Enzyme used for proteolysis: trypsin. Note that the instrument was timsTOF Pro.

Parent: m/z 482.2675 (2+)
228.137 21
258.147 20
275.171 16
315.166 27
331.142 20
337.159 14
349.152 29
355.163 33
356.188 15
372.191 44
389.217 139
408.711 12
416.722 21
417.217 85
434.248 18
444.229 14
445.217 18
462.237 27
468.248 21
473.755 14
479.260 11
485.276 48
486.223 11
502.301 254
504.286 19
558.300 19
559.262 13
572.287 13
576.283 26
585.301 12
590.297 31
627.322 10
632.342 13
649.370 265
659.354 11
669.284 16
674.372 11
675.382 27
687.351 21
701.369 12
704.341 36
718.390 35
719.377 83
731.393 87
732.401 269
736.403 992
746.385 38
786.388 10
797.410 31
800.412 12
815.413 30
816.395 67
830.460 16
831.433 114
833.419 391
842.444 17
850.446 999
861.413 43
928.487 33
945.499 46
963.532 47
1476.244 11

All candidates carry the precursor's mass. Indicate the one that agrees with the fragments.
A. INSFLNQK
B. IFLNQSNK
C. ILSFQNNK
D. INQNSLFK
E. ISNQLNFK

A

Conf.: almost certain, 99%
Labelled peaks: 850.446 is y7, 736.403 is y6, 833.419 is y7-NH3, 649.370 is y5, 502.301 is y4, 389.217 is y3, 417.217 is y7-NH3^2+, 719.377 is y6-NH3, 485.276 is y4-NH3, 963.532 is precursor, 372.191 is y3-NH3, 718.390 is y6-H2O, 349.152 is internal NSF, 315.166 is b3, 462.237 is b4, 416.722 is y7-H2O^2+, 228.137 is b2, 258.147 is y2-NH3, 331.142 is internal NSF-H2O, 558.300 is b5-NH3, 275.171 is y2, 473.755 is precursor-NH3^2+, 444.229 is b4-H2O, 632.342 is y5-NH3